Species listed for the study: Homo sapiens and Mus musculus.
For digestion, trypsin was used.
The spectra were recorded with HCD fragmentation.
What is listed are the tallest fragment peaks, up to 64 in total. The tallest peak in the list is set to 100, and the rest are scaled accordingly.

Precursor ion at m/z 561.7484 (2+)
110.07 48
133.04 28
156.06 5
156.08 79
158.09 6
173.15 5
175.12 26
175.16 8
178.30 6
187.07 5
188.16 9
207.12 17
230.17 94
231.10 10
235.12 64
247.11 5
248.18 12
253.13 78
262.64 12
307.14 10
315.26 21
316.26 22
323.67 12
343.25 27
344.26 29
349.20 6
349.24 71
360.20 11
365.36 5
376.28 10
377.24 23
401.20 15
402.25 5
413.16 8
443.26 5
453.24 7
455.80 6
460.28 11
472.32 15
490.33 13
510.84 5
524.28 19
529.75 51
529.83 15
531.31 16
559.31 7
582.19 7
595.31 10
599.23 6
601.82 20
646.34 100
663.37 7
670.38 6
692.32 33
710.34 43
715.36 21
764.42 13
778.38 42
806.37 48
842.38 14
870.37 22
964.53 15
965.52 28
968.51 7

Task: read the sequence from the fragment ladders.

Precursor m/z 561.7484, charge 2+, neutral mass 1121.482 Da.

Here is the y series, read from the C-terminus and starting from water plus a proton (19.018):
y1 156.08: +137.06 = H
y2 253.13: +97.05 = P
y3 413.16: +160.03 = C(+57.02)
y? 599.23: +186.07 = maybe W, or A + D, or E + G; order not shown
Spacing between the final y ion and MH+: 523.26 = maybe F + M(+15.99), or M + Y, after taking off the terminal +229.16; order not shown

b ions: N-terminus first, starting mass one proton (1.007):
b1 377.24: +376.23 = F with the terminal +229.16
b2 524.28: +147.04 = M(+15.99)
b3 595.31: +71.03 = A
b4 710.34: +115.03 = D
b5 870.37: +160.03 = C(+57.02)
Mass difference, last b ion to MH+ minus H2O: 234.11 = maybe A + Y, or F + S, or H + P; order not shown

(tmt)-FM(ox)ADC(cam)PH, calculated mass 1121.484 Da, is the peptide that was matched.

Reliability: 0.99
Peak labels: 110.07: Imm-H | 133.04: Imm-C(cam) | 156.08: y1 | 230.17: cleaved tag | 235.12: y2-H2O | 253.13: y2 | 349.24: a1 | 377.24: b1 | 413.16: y3 | 460.28: b2-CH4SO | 524.28: b2 | 529.75: parent-CH4SO++ | 531.31: b3-CH4SO | 595.31: b3 | 599.23: y5 | 646.34: b4-CH4SO | 692.32: b4-H2O | 710.34: b4 | 806.37: b5-CH4SO | 842.38: a5 | 870.37: b5